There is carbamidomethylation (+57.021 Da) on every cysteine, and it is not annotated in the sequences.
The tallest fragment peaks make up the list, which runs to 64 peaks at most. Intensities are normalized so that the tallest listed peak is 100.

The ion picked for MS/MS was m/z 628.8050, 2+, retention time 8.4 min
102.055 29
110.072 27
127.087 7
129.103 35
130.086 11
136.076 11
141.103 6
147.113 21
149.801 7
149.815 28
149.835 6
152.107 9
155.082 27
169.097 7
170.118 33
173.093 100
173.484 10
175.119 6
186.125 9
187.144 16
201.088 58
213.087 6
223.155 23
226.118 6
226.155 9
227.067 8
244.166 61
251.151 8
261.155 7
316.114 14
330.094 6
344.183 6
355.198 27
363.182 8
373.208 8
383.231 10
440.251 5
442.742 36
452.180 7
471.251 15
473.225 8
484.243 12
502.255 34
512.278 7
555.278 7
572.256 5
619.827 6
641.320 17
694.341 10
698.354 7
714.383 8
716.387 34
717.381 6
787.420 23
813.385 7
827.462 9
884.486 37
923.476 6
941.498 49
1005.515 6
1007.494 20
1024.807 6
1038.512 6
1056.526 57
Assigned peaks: 147.11 (y1) | 244.17 (y2) | 373.21 (y3) | 502.26 (y4) | 716.39 (y5) | 787.42 (y6) | 884.49 (y7) | 442.74 (y7^2+) | 941.50 (y8) | 471.25 (y8^2+) | 1056.53 (y9) | 201.09 (b2) | 316.11 (b3) | 129.10 (y1-H2O) | 130.09 (y1-NH3) | 226.16 (y2-H2O) | 355.20 (y3-H2O) | 484.24 (y4-H2O) | 923.48 (y8-H2O) | 1038.51 (y9-H2O) | 452.18 (b5-H2O) | 173.09 (a2) | 127.09 (GP-CO internal) | 141.10 (PA-CO internal) | 155.08 (GP internal) | 169.10 (PA internal) | 226.12 (GPA internal) | 344.18 (K[+86.0368]E internal) | 383.23 (PAK[+86.0368] internal) | 440.25 (GPAK[+86.0368] internal) | 473.23 (K[+86.0368]EE internal) | 641.32 (PAK[+86.0368]EE internal) | 102.06 (immonium E)
Best candidate: AEDGPAK[+86.0368]EEPK (90%)
Modified residues: hydroxyisobutyrylation on K7; Chemical formula: C53H85N13O22; Mass error: +1.8 ppm; Bonds covered: 9 of 10; Protein: Neuromodulin (Gap43, P06837); Neutral mass: 1255.595 Da; Residues whose order the peaks leave open: A1-E2

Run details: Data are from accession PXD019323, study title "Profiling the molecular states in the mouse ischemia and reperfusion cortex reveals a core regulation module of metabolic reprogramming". The sample was sourced from Mus musculus. Proteins were cut into peptides with trypsin. Mass spectrometer: Q Exactive Plus. Fragmentation method: HCD.